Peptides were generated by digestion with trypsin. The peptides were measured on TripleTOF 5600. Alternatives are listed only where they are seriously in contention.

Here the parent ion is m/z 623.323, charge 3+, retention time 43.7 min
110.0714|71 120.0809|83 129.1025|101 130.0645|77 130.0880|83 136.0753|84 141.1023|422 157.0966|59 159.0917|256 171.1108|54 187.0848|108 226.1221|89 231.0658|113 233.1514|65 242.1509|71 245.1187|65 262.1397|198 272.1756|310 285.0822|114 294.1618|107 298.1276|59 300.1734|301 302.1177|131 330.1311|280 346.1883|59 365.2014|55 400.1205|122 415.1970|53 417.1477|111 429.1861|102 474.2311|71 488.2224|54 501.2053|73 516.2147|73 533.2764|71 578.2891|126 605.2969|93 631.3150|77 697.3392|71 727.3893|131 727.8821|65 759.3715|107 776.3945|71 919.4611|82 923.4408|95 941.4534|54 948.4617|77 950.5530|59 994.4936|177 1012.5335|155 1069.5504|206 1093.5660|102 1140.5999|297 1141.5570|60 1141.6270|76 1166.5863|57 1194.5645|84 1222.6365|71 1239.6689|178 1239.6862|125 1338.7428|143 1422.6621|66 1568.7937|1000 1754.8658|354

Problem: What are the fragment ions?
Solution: 262.14 y2+ +DK, 1012.53 y9+, 1069.55 y10+ +G, 1140.60 y11+ +A, 1239.67 y12+ +V, 1338.74 y13+ +V, 727.39 y14++ +D, 1568.79 y15+ +D, 1754.87 y16+ +W, 300.17 b2+ +LW, 415.20 b3+ +D, 129.10 y1-H2O+, 130.09 y1-NH3+, 1222.64 y12-NH3+, 776.39 y15-NH3++, 272.18 a2+, 171.11 int. VA, 330.13 int. DDV, 159.09 imm. W

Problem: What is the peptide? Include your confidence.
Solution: LWDDVVAGPRPETGLDK
Reliability: 0.99

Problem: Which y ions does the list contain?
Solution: y2, y9, y10, y11, y12, y13, y14, y15 and y16.